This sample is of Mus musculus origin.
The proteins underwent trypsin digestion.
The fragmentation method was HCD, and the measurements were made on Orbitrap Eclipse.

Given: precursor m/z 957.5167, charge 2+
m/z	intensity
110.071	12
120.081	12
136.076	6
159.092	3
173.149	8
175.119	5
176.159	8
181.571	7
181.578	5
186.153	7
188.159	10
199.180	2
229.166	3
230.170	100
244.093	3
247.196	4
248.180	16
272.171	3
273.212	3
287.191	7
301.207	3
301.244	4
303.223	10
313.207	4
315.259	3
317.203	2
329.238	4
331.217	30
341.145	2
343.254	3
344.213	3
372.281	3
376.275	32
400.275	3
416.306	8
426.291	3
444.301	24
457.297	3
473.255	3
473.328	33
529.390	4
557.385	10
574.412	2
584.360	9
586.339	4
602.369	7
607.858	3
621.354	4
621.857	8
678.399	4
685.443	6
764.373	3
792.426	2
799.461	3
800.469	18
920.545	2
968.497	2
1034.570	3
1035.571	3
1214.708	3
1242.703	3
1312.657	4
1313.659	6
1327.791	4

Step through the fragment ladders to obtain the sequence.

Converting the precursor at m/z 957.5167 (2+) to neutral mass gives 1913.019 Da.

y ladder from the C-terminus, baseline water + proton = 19.018:
y1 376.275: +357.257 = K(+229.16)
y2 473.328: +97.053 = P
y3 602.369: +129.041 = E
The whole peptide (MH+) lies 1311.66 above the last y ion, matching a gap that this step does not resolve

b ladder, read from the N-terminal end, beginning with a proton (1.007):
b1 331.217: +330.210 = T with the terminal +229.16
b2 444.301: +113.084 = L/I
b3 557.385: +113.084 = L/I
b4 685.443: +128.058 = Q
b5 800.469: +115.026 = D
b7 1034.570: +234.101 = a gap consistent with A + Y, or F + S, or H + P
b9 1312.657: +278.087 = a gap consistent with D + Y, or M + M(+15.99)
Remainder from the last b ion to MH+ minus water: 583.36 = a gap that this step does not resolve

From these steps alone: (+229.16)-TLLQD<234.101><278.087>EPK(+229.16). L is written for L/I.

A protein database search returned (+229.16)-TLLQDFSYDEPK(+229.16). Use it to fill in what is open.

Gap 234.101 -> FS (234.100)
Gap 278.087 -> YD (278.090)
Peptide mass: 1913.019 Da (calculated).

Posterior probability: 0.99
Peaks accounted for: 376.28 y1 | 473.33 y2 | 602.37 y3 | 331.22 b1 | 444.30 b2 | 557.39 b3 | 685.44 b4 | 800.47 b5 | 1034.57 b7 | 1312.66 b9 | 584.36 y3-H2O | 426.29 b2-H2O | 303.22 a1 | 416.31 a2 | 529.39 a3 | 244.09 QD internal | 120.08 F immonium | 136.08 Y immonium | 230.17 intact tag | 1035.57 b7 13C | 1313.66 b9 13C